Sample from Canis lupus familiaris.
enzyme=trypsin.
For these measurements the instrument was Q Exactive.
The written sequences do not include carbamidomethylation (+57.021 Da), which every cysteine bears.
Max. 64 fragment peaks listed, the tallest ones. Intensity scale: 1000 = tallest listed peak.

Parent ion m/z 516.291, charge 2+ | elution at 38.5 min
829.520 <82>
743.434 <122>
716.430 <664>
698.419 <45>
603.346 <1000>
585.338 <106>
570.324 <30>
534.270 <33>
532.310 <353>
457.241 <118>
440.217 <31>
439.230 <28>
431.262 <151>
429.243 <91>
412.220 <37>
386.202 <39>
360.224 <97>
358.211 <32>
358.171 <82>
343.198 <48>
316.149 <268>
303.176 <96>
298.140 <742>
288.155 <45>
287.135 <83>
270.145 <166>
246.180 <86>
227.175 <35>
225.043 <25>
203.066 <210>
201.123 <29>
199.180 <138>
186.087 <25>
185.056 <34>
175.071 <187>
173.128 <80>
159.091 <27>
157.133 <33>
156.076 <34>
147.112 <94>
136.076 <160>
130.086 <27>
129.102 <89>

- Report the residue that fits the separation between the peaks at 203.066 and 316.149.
  gap=113.083; residue=leucine or isoleucine (L/I); residue mass=113.084

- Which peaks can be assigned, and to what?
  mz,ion
603.346,y6
298.140,b3-H2O
716.430,y7
532.310,y5
316.149,b3
203.066,b2
175.071,a2
431.262,y4
199.180,internal LL-CO
585.338,y6-H2O
360.224,y3
147.112,y1
129.102,y1-H2O
246.180,y2
287.135,internal TAN
358.171,internal ATAN
829.520,y8
173.128,internal SL-CO
343.198,y3-NH3
698.419,y7-H2O
288.155,a3
386.202,internal TANV
227.175,internal LL
185.056,b2-H2O
201.123,internal SL
130.086,y1-NH3
186.087,internal AN

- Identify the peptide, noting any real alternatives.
  1) DSLLATANVK	99%

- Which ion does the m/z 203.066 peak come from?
  m/z 203.066 is due to b2, that is, the first 2 residues (DS), charge 1+.

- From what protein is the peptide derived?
  Intercellular adhesion molecule 1 (ICAM1, P33729), residues 263 to 272.

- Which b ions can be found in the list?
  b2 and b3.

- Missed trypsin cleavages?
  The peptide contains none.